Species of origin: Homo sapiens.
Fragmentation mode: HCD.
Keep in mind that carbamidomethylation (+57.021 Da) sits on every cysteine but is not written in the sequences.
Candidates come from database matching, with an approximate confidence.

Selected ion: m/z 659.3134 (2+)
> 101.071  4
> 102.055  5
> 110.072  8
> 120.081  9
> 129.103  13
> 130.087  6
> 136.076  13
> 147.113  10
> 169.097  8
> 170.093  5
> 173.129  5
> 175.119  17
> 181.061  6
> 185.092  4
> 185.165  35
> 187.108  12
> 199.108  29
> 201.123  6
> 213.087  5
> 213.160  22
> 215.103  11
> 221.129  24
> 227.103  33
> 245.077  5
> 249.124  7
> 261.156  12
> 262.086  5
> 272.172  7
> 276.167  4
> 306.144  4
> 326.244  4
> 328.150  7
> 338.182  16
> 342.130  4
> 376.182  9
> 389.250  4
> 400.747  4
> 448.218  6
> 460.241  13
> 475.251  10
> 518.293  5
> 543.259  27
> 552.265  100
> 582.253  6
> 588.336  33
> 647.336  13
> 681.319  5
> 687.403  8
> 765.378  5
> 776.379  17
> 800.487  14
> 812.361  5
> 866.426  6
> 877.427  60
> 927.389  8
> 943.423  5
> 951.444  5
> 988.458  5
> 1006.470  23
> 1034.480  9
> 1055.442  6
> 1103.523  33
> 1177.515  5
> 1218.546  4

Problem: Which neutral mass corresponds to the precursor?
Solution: 1316.612 Da [(m/z − 1.00728) × 2].

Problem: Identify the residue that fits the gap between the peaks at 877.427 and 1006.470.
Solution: Gap of 129.043 observed, consistent with residue mass 129.043 for glutamate (E).

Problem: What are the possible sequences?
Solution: VDPETEQ(+0.98)EITR
P(correct): 99%

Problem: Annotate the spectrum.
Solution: 552.265 (y9++), 877.427 (y7), 227.103 (int(PE)), 1103.523 (y9), 199.108 (int(PE-CO)), 543.259 (y9-H2O++), 1006.470 (y8), 175.119 (y1), 776.379 (y6), 647.336 (y5), 187.108 (a2), 215.103 (b2), 328.150 (int(PET)), 102.055 (imm(E)), 518.293 (y4), 213.087 (int(DP)), 988.458 (y8-H2O), 276.167 (y2), 389.250 (y3), 342.130 (int(DPE)), 185.092 (int(DP-CO)), 1218.546 (y10)

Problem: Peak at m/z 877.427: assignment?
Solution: The ion observed at m/z 877.427 is y7. It represents the last 7 residues (TEQEITR), charge 1+.

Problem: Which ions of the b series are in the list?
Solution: b2.